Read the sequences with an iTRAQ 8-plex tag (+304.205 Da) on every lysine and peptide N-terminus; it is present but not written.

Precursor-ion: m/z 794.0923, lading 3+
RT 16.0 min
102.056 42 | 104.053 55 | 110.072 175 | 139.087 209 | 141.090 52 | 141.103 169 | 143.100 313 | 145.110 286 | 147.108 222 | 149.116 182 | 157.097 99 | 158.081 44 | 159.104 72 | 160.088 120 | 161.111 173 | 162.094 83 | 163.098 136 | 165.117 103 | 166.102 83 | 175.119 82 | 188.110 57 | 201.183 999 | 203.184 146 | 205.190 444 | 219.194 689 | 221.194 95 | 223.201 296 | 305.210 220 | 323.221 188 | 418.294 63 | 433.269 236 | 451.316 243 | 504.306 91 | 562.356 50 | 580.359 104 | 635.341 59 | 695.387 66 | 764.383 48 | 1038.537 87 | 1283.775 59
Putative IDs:
1. QAMEETMQKDEK (good, 90%)
PTMs: only the fixed ones
Chemical formula: C79[13C]21H170N25[15N]3O33S2
Precursor mass error: +0.4 ppm
Bonds covered: 7 of 11
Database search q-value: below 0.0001
From protein: UMP-CMP kinase (CMPK1, A0A3Q1F6W2)
Protein positions: 95-106
Species: Acanthochromis polyacanthus
Neutral mass: 2379.255 Da
Ions assigned: 102.056: imm(E) | 104.053: imm(M) | 305.210: intact tag | 433.269: b1 | 451.316: y1 | 504.306: b2 | 580.359: y2 | 635.341: b3 | 695.387: y3 | 764.383: b4

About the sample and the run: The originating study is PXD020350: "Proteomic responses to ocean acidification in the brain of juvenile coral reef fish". The sample is from Acanthochromis polyacanthus. Conditions of this sample: material: whole brain; time: juvenile, 5 weeks old; extract: protein, tryptic peptides, SCX fractionated; mixed channels: control and elevated CO2 (short-term, long-term, inter-generational) for sensitive and tolerant parental phenotypes. Proteolytic enzyme: trypsin. Instrument for these spectra: Q Exactive HF.